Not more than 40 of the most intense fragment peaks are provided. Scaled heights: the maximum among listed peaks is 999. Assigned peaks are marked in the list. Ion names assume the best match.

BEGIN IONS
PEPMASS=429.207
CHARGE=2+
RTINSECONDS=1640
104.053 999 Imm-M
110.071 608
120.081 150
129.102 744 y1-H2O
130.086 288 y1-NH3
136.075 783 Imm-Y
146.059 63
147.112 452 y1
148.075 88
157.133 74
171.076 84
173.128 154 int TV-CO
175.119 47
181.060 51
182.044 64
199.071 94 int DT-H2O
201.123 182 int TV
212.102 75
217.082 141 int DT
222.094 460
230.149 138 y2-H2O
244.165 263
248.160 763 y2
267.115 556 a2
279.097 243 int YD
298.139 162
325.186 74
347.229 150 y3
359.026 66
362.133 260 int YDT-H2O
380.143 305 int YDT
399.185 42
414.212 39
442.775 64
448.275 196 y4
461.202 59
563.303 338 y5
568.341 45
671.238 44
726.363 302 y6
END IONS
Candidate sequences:
  MYDTVTK | 99%
Elemental formula: C37H60N8O13S | Theoretical neutral mass: 856.4001 Da | Matched intensity: 73% | Bond coverage: 6 of 6 | From protein: Glutaconate CoA-transferase subunit A (HMPREF9195_01431, A0AA87NU66) | Measured neutral mass: 856.399 Da | Order not shown by the fragments: none

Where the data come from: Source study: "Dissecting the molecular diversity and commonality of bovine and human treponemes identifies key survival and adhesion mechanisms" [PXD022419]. Recorded for this sample: material: cell pellet. Protease: trypsin. The mass spectrometer was Q Exactive.